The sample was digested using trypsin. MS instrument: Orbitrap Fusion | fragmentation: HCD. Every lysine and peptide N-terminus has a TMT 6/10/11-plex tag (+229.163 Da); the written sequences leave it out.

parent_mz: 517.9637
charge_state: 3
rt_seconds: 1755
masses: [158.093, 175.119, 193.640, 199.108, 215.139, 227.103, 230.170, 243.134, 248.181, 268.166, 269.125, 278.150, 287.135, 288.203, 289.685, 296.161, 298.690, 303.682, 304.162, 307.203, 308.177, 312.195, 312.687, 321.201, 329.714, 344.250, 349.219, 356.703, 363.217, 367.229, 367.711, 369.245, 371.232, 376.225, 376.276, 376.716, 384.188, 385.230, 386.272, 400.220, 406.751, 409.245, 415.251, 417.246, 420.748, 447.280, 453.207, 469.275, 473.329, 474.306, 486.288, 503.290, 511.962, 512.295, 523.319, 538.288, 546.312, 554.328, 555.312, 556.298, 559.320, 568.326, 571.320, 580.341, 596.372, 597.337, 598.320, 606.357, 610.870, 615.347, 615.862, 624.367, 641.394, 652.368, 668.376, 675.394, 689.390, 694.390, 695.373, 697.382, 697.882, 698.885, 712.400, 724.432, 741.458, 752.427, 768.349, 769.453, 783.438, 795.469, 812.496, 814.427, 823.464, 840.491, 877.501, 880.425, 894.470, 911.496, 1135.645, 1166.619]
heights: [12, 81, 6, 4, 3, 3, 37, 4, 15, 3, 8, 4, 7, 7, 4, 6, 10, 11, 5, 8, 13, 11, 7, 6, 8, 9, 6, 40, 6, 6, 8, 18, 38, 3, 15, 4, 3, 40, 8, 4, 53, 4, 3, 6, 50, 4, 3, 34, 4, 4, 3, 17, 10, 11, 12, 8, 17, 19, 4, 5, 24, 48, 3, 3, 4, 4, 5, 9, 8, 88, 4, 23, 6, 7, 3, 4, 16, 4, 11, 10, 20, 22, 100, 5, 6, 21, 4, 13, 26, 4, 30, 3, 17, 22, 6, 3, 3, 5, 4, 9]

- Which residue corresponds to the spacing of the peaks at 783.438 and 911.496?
  The gap amounts to 128.058; the matching residue is glutamine (Q) at residue mass 128.059.

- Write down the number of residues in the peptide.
  A total of 12 residues.

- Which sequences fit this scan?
  RPGTQAPPTLER (confidence 99%)

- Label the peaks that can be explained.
    712.400 y6
  615.347 y5
  175.119 y1
  420.748 b6++
  568.326 b9++
  385.230 b5++
  356.703 y6++
  230.170 intact tag
  469.275 b7++
  812.496 a6
  783.438 y7
  559.320 b9-H2O++
  624.367 b4-NH3
  840.491 b6
  752.427 b5-NH3
  823.464 b6-NH3
  689.390 b11++
  769.453 b5
  308.177 y5++
  523.319 b3-NH3
  158.093 y1-NH3
  312.195 b4-H2O++
  695.373 y6-NH3
  512.295 p-NH3+++
  511.962 p-H2O+++
  1166.619 y11
  386.272 b1
  538.288 internal PPTLE
  312.687 b4-NH3++
  287.135 y2-NH3
  417.246 y3
  641.394 b4
  193.640 b1++
  296.161 internal PPT
  321.201 b4++
  741.458 a5
  911.496 y8
  598.320 y5-NH3
  304.162 y2
  409.245 internal PPTL
  278.150 internal PPT-H2O
  615.862 b10-H2O++
  597.337 y5-H2O
  1135.645 b9
  400.220 y3-NH3
  199.108 internal PT
  376.716 b5-NH3++
  243.134 internal LE
  694.390 y6-H2O
  215.139 internal TL
  894.470 y8-NH3
  384.188 internal PGTQ
  376.225 b5-H2O++

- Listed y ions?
  y1, y2, y3, y5, y6, y7, y8 and y11.

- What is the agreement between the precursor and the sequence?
  From the calculated m/z, 517.9650, an error of -2.5 ppm follows.

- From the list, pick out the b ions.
  b1, b4, b5, b6, b7, b9 and b11.

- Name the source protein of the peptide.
  Fatty acid synthase (FASN1, B7Z001), residues 1241 to 1252 (not unique: other genes encoding it, 1).